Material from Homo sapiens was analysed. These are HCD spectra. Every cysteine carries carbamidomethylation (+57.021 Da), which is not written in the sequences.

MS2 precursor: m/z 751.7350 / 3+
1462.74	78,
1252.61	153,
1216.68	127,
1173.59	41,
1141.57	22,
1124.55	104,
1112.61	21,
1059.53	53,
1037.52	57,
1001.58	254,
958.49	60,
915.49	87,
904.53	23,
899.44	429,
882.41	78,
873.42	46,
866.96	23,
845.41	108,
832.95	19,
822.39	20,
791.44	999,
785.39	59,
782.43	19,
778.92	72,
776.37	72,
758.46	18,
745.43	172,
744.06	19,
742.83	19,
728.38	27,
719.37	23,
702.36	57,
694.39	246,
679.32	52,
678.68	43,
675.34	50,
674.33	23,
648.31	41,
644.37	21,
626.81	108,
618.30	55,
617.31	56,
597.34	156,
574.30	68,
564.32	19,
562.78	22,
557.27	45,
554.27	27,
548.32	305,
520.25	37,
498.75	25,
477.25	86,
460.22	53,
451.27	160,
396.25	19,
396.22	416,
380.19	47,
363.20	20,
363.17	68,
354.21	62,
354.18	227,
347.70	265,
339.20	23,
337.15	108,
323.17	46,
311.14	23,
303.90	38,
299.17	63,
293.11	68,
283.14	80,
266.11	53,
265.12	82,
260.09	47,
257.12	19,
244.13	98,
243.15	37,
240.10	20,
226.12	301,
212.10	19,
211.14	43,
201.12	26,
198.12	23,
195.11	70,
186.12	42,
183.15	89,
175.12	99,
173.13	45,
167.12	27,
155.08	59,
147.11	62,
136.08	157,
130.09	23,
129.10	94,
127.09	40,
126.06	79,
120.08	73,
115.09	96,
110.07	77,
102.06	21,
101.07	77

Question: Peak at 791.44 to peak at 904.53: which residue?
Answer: They sit 113.09 apart, and that matches leucine or isoleucine (L/I) (residue mass 113.08).

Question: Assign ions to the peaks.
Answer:
244.13,y2
597.34,y6
299.17,y6^2
694.39,y7
347.70,y7^2
791.44,y8
396.22,y8^2
904.53,y9
1001.58,y10
226.12,b2
283.14,b3
380.19,b4
477.25,b5
574.30,b6
728.38,b8
785.39,b9
899.44,b10
1124.55,b12
1252.61,b13
1462.74,b15
354.21,y3-H2O
1112.61,y11-NH3
266.11,b3-NH3
363.17,b4-NH3
460.22,b5-NH3
557.27,b6-NH3
882.41,b10-NH3
198.12,a2
127.09,internal GP-CO
155.08,internal GP
167.12,internal PP-CO
183.15,internal PL-CO
186.12,internal GK
195.11,internal PP
211.14,internal PL
212.10,internal NP
257.12,internal QQ
323.17,internal PPAG
339.20,internal QPL
354.18,internal PQQ
363.20,internal PPPA
451.27,internal PPAGK
520.25,internal PPPGGN
548.32,internal PPPAGK
564.32,internal PQQPL
101.07,immonium Q

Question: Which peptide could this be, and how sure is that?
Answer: PQGPPPPGGNPQQPLPPPAGKPQ
ID confidence: confident

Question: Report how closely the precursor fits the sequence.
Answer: The expected m/z is 751.7307, making the error +5.8 ppm.